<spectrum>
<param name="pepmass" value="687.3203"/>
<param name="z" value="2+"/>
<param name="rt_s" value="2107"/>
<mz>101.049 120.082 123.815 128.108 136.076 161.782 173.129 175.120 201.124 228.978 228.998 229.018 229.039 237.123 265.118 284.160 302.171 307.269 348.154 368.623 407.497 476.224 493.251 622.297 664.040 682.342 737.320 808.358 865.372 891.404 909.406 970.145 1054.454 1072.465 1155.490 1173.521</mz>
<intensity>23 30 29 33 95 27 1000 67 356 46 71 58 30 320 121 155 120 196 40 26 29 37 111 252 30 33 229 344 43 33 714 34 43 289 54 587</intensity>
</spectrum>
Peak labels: 175.120 is y1 | 493.251 is y4 | 622.297 is y5 | 737.320 is y6 | 808.358 is y7 | 909.406 is y8 | 1072.465 is y9 | 1173.521 is y10 | 201.124 is b2 | 302.171 is b3 | 476.224 is y4-17 | 891.404 is y8-18 | 1054.454 is y9-18 | 284.160 is b3-18 | 173.129 is a2 | 237.123 is int(TY-28) | 265.118 is int(TY) | 120.082 is imm F | 136.076 is imm Y
Top hit: TVTYTADENGFR
Confidence: secure
Modifications: none | Molecular formula: C59H88N16O22 | Precursor mass error: +0.1 ppm | Bonds covered: 8 of 11 | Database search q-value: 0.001 | Observed mass: 1372.626 Da

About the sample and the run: organism=Ixodes ricinus. Sample details: material: whole tick protein extract (pooled ticks). Enzyme: trypsin. Fragmentation by HCD; spectra measured on Q Exactive HF.